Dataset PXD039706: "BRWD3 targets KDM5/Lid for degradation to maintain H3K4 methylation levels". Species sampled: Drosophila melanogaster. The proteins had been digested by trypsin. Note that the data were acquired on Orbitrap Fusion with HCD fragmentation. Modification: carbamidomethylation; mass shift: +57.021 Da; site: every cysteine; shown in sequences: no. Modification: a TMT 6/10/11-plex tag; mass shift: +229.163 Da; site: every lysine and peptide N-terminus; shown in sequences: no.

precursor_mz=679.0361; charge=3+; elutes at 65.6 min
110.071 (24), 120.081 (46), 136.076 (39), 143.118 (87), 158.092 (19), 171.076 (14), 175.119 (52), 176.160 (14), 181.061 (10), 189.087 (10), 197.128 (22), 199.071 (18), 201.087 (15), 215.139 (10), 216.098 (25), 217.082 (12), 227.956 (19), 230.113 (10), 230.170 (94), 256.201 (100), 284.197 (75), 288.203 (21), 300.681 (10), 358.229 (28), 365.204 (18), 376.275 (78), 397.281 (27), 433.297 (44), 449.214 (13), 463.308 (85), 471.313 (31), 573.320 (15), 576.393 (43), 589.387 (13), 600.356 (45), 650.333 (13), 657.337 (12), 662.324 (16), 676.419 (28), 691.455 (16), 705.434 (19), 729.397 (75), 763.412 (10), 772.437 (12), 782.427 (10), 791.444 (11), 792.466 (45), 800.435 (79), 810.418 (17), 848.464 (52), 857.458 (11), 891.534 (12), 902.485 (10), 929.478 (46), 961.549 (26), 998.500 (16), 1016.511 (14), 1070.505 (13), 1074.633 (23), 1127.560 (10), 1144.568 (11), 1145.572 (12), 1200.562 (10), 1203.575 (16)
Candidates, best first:
1. QLEEAESQVSQ[Deamidated]LSK - 0.99
Formula: C81[13C]8H149N19[15N]2O32 | Calculated mass: 2034.0887 Da | Share of listed intensity explained: 41% | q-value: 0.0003 | Neutral mass: 2034.086 Da | Residues whose order the peaks leave open: none
Peak labels: {"y1": 376.275, "y2": 463.308, "y3": 576.393, "y4": 705.434, "y5": 792.466, "y6": 891.534, "b1": 358.229, "b2": 471.313, "b3": 600.356, "b4": 729.397, "b5": 800.435, "b6": 929.478, "b7": 1016.511, "b8": 1144.568, "b5-H2O": 782.427, "b7-H2O": 998.500, "a5": 772.437, "tag ion": 230.170, "b8 iso1": 1145.572}